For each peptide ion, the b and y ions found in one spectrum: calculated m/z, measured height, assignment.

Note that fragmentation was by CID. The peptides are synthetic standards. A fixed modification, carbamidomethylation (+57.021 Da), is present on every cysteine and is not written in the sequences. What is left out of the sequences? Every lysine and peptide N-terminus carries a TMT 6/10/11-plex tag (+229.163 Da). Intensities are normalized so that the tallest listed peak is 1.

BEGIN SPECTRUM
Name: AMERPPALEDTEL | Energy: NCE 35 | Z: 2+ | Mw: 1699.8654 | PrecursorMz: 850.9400
1400.673 (0.03) = y12
1339.688 (0.01) = b10
1269.632 (0.02) = y11
1224.661 (0.01) = b9
1140.589 (0.04) = y10
1095.618 (0.02) = b8
984.488 (0.10) = y9
982.534 (0.01) = b7
814.444 (0.01) = b5
785.393 (0.40) = b12^2
720.871 (0.07) = b11^2
717.392 (0.08) = b4
670.348 (1.00) = b10^2
612.834 (0.07) = b9^2
561.290 (0.05) = b3
548.313 (0.03) = b8^2
491.771 (0.02) = b7^2
432.248 (0.03) = b2
301.207 (0.02) = b1
END SPECTRUM

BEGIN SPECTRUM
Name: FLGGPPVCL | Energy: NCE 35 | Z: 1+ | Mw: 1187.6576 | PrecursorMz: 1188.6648
1057.570 (0.95) = b8
897.540 (1.00) = b7
812.433 (0.20) = y8
798.471 (0.03) = b6
701.418 (0.22) = b5
699.349 (0.06) = y7
642.328 (0.08) = y6
604.366 (0.75) = b4
585.307 (0.83) = y5
547.344 (0.43) = b3
490.323 (0.38) = b2
488.254 (0.05) = y4
377.239 (0.19) = b1
END SPECTRUM

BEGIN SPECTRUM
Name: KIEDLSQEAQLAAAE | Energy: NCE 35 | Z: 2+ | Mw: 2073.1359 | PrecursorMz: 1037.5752
1713.979 (0.01) = b11
1600.895 (0.03) = b10
1472.836 (0.05) = b9
1401.799 (0.05) = b8
1272.756 (0.04) = b7
1144.698 (0.02) = b6
1057.666 (0.03) = b5
964.049 (0.42) = b14^2
944.582 (0.11) = b4
930.453 (0.01) = y9
928.530 (0.52) = b13^2
893.012 (1.00) = b12^2
857.493 (0.74) = b11^2
829.555 (0.03) = b3
802.394 (0.02) = y8
800.951 (0.71) = b10^2
736.922 (0.13) = b9^2
701.403 (0.11) = b8^2
700.512 (0.02) = b2
636.882 (0.02) = b7^2
587.428 (0.01) = b1
END SPECTRUM

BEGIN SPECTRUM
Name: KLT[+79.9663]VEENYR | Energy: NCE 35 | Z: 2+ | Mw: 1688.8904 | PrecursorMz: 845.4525
1515.786 (0.05) = b8
1352.723 (0.05) = b7
1238.680 (0.13) = b6
1109.637 (0.21) = b5
1103.477 (0.06) = y8
990.393 (0.04) = y7
980.595 (0.05) = b4
881.526 (0.03) = b3
809.379 (1.00) = y6
758.397 (0.11) = b8^2
710.310 (0.38) = y5
700.512 (0.22) = b2
676.865 (0.02) = b7^2
619.844 (0.02) = b6^2
587.428 (0.26) = b1
581.268 (0.48) = y4
490.801 (0.01) = b4^2
452.225 (0.27) = y3
338.182 (0.04) = y2
END SPECTRUM

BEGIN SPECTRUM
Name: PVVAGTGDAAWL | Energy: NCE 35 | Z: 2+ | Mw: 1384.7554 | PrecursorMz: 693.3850
1068.589 (1.00) = b10
997.552 (0.09) = b9
960.479 (0.08) = y10
926.514 (0.04) = b8
861.410 (0.10) = y9
811.488 (0.02) = b7
790.373 (0.06) = y8
754.466 (0.07) = b6
733.352 (0.02) = y7
653.418 (0.06) = b5
632.304 (0.04) = y6
596.397 (0.11) = b4
575.282 (0.01) = y5
525.360 (0.18) = b3
426.291 (0.10) = b2
389.218 (0.02) = y3
318.181 (0.18) = y2
END SPECTRUM

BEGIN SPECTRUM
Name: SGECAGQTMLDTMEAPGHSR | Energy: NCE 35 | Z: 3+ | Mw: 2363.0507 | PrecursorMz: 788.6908
1480.661 (0.04) = b12
1445.651 (0.02) = y13
1379.613 (0.11) = b11
1344.604 (0.05) = y12
1264.586 (0.16) = b10
1213.563 (0.15) = y11
1151.502 (0.24) = b9
1100.479 (0.36) = y10
1095.477 (0.18) = b19^2
1051.961 (0.16) = b18^2
1024.435 (0.04) = y19^2
1020.462 (0.22) = b8
995.924 (0.11) = y18^2
985.452 (0.24) = y9
931.403 (0.07) = y17^2
919.414 (0.31) = b7
884.404 (0.31) = y8
851.388 (0.24) = y16^2
815.869 (0.09) = y15^2
791.356 (0.04) = b6
753.364 (0.78) = y7
734.334 (0.42) = b5
723.329 (0.15) = y13^2
672.805 (0.09) = y12^2
663.297 (0.15) = b4
624.321 (0.58) = y6
607.285 (0.13) = y11^2
553.284 (1.00) = y5
550.743 (0.05) = y10^2
503.266 (0.11) = b3
493.230 (0.11) = y9^2
456.231 (0.07) = y4
442.706 (0.05) = y8^2
399.210 (0.02) = y3
377.186 (0.05) = y7^2
374.224 (0.02) = b2
312.664 (0.04) = y6^2
262.151 (0.04) = y2
END SPECTRUM

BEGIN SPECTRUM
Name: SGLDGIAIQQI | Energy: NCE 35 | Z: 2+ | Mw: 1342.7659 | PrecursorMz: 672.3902
1212.679 (0.01) = b10
1084.620 (0.41) = b9
1027.578 (0.01) = y10
956.561 (1.00) = b8
857.473 (0.04) = y8
843.477 (0.35) = b7
772.440 (0.69) = b6
742.446 (0.03) = y7
659.356 (0.02) = b5
602.335 (0.06) = b4
572.340 (0.42) = y5
501.303 (0.14) = y4
487.308 (0.07) = b3
388.219 (0.27) = y3
260.160 (0.12) = y2
END SPECTRUM

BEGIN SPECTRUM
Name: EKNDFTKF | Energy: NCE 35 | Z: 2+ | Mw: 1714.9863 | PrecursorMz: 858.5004
1357.788 (0.04) = y7
1193.657 (0.07) = b6
1092.609 (0.07) = b5
1000.530 (0.09) = y6
945.541 (0.98) = b4
886.487 (0.07) = y5
830.514 (0.12) = b3
775.961 (0.72) = b7^2
771.460 (1.00) = y4
716.471 (0.09) = b2
679.398 (0.52) = y7^2
624.392 (0.10) = y3
597.332 (0.52) = b6^2
546.808 (0.01) = b5^2
523.344 (0.12) = y2
473.274 (0.11) = b4^2
359.213 (0.05) = b1
END SPECTRUM